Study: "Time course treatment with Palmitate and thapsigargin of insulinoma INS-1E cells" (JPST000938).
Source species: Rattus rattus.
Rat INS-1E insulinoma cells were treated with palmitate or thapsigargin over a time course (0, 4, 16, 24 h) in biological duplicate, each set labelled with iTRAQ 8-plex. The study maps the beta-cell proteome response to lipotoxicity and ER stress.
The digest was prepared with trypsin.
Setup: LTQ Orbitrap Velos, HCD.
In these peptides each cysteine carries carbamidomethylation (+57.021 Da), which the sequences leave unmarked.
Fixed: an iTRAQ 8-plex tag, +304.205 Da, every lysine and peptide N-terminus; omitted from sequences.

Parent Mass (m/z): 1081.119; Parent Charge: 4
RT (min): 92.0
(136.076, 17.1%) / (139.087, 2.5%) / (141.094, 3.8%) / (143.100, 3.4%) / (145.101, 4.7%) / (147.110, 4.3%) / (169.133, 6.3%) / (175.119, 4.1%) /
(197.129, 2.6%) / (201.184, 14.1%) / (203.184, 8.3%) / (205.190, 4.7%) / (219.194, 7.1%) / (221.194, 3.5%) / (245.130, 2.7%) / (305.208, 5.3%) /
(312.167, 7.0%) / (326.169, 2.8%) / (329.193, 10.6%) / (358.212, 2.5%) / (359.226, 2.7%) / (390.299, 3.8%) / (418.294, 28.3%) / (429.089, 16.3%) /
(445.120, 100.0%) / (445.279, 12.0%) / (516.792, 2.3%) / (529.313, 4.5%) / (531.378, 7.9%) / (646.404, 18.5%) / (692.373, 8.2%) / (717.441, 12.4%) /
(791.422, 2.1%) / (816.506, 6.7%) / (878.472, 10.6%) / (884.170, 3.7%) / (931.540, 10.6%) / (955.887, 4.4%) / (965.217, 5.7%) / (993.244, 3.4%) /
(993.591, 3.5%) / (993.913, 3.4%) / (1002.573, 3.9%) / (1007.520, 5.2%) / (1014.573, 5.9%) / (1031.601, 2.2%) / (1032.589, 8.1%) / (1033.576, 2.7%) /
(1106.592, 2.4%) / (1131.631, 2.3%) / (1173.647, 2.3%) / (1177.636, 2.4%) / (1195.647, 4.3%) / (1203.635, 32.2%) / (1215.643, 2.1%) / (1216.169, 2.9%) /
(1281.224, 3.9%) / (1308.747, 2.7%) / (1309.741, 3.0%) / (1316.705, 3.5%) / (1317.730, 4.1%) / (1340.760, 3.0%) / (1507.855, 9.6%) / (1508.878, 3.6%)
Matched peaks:
175.119,y1 +R
329.193,y3 +PG
529.313,y5 +SI
692.373,y6 +Y
791.422,y7 +V
878.472,y8 +S
1007.520,y9 +E
1106.592,y10 +V
1203.635,y11 +P
1316.705,y12 +L
418.294,b1 +L
531.378,b2 +L
646.404,b3 +D
717.441,b4 +A
816.506,b5 +V
931.540,b6 +D
1032.589,b7 +T
1195.647,b8 +Y
1308.747,b9 +I
1002.573,b21^3
312.167,y3-NH3
1014.573,b7-H2O
390.299,a1
169.133,int(PV-CO)
197.129,int(PV)
245.130,int(PF)
326.169,int(PVE)
358.212,int(PFL)
136.076,imm. Y
305.208,whole tag
1033.576,b7+i
1309.741,b9+i
1317.730,y12+i
Best candidate: LLDAVDTYIPVPTRDLEKPFLLPVESVYSIPGR
Assignment confidence: highly likely, 90%
Modified residues: only the fixed ones; Formula: C187[13C]14H322N46[15N]2O56; Calculated mass: 4320.4235 Da; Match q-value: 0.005; Measured neutral mass: 4320.447 Da; Stretches of unproven order: P10-L21, S29-I30, P31-G32